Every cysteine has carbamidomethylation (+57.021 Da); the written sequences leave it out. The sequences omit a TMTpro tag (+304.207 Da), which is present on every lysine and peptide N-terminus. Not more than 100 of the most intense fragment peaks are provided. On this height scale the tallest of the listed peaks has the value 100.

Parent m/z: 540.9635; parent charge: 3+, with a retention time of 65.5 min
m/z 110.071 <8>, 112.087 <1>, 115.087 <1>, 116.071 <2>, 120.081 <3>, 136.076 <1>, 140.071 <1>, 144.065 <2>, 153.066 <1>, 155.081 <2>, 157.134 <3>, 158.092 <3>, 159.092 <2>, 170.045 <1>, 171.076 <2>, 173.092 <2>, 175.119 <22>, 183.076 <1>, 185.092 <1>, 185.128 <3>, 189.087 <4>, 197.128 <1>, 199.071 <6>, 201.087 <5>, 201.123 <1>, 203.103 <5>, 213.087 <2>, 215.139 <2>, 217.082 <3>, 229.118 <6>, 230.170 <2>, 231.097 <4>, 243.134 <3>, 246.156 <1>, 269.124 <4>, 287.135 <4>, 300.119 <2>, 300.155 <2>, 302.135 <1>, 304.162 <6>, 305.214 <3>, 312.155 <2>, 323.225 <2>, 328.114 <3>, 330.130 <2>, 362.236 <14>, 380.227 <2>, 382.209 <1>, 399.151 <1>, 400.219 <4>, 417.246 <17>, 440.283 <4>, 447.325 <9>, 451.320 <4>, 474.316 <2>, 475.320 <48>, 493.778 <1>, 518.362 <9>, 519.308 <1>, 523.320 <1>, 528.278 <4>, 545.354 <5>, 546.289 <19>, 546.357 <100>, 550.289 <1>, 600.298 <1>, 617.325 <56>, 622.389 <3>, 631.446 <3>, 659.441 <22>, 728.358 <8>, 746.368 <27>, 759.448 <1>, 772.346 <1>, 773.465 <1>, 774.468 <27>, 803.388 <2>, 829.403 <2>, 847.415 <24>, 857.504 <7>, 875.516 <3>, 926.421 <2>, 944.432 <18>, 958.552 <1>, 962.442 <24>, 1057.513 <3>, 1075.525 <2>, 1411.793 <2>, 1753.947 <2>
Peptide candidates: {"GLALDTEAELER": 0.99}
PTMs: only the fixed ones | Elemental formula: C63[13C]7H118N16[15N]2O25 | Calculated mass: 1619.8691 Da | Matched intensity: 87% | From protein: Synaptosomal-associated protein 47 (Snap47, Q6P6S0) | Neutral mass: 1619.869 Da | Residues whose order the peaks leave open: none
Peak annotations: y1 175.119; y2 304.162; y3 417.246; y4 546.289; y5 617.325; y6 746.368; y7 847.415; y8 962.442; y9 1075.525; b1 362.236; b2 475.320; b3 546.357; b4 659.441; b5 774.468; b6 875.516; y1-NH3 158.092; y2-NH3 287.135; y3-NH3 400.219; y4-H2O 528.278; y5-NH3 600.298; y6-H2O 728.358; y7-H2O 829.403; y8-H2O 944.432; y9-H2O 1057.513; b6-H2O 857.504; a2 447.325; a3 518.362; a4 631.446; int. LA-CO 157.134; int. EA-CO 173.092; int. EA-H2O 183.076; int. LA 185.128; int. DT-CO 189.087; int. DT-H2O 199.071; int. EA 201.087; int. LD-CO 201.123; int. TE-CO 203.103; int. TE-H2O 213.087; int. EL-CO 215.139; int. DT 217.082; int. LD 229.118; int. TE 231.097; int. EL 243.134; int. ALD 300.155; int. TEA 302.135; int. EAE 330.130; immonium R-NH3 112.087; cleaved tag 305.214

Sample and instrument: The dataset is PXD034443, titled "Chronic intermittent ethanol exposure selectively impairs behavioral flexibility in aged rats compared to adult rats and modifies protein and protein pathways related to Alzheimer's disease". The origin of the sample is Rattus norvegicus. Sample conditions: material: hippocampus; time: young adult (8 weeks old at start); tmt mix: ethanol gavage and water gavage rats; fraction: 13. Proteolytic enzyme: trypsin. Analysis was carried out on Q Exactive HF.